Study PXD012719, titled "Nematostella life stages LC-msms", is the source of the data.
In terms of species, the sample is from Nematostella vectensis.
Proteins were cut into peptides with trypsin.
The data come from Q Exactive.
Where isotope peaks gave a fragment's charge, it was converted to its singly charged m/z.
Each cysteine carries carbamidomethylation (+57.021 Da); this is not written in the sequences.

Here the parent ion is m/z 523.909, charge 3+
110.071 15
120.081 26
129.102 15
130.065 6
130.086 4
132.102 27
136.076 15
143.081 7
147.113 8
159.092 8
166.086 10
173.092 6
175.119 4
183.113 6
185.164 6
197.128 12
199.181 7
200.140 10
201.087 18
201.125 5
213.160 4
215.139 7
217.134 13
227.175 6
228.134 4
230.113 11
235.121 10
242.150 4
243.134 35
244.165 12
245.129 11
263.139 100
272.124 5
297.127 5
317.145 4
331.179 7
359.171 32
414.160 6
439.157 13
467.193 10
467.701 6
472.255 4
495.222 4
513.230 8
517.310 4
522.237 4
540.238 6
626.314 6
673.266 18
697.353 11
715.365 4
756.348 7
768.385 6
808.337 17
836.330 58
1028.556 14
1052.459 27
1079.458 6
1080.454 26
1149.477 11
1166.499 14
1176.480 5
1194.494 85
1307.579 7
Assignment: DGEHPHYPFNIPF
Match confidence: very strong, 99%
Mods: none | Molecular formula: C75H96N18O20 | Intensity explained: 59% | Measured neutral mass: 1568.705 Da
Matched peaks: imm H at 110.07, imm F at 120.08, imm Y at 136.08, y1 at 166.09, internal NI-28 at 200.14, internal NI at 228.13, y2-18 at 245.13, y2 at 263.14, internal PFN at 359.17, b4 at 439.16, b8^2 at 467.19, y4-18 at 472.26, internal YPFN at 522.24, b6 at 673.27, internal PHYPFN at 756.35, a7 at 808.34, b7 at 836.33, a9 at 1052.46, b9 at 1080.45, a10 at 1166.50, b10-18 at 1176.48, b10 at 1194.49, b11 at 1307.58